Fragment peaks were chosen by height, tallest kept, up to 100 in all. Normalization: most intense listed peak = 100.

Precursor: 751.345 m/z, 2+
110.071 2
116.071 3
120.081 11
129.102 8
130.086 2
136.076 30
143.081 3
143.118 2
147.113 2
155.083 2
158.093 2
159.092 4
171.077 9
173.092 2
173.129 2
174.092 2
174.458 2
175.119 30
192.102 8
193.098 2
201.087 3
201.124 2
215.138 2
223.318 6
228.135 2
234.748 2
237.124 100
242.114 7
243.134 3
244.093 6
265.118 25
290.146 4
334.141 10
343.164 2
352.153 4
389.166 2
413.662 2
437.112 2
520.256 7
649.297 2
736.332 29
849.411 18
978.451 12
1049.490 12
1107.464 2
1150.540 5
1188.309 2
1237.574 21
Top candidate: TYSTAEISEMVDR - very strong, 99%
Modified residues: none; Elemental formula: C62H100N16O25S; Theoretical neutral mass: 1500.6766 Da; Backbone bonds with an ion: 10 of 12
Peak labels:
136.076 Y immonium
155.083 internal TA-H2O
158.093 y1-NH3
173.092 internal TA
173.129 internal IS-CO
175.119 y1
201.087 internal AE
201.124 internal IS
215.138 internal EI-CO
237.124 a2
243.134 internal EI
265.118 b2
290.146 y2
334.141 b3-H2O
352.153 b3
389.166 internal STAE
520.256 y4
649.297 y5
736.332 y6
849.411 y7
978.451 y8
1049.490 y9
1150.540 y10
1237.574 y11

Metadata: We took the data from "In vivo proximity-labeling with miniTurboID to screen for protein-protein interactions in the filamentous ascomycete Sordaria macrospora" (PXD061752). The sample comes from Sordaria macrospora. Conditions of this sample: material: mycelium, biotin affinity-enriched proteins; medium: Biomalt maize medium. Enzyme: trypsin. The experiment used Q Exactive HF as its mass spectrometer. These are deconvoluted peaks, so an ion of higher charge, the precursor included, can appear at its 1+ m/z.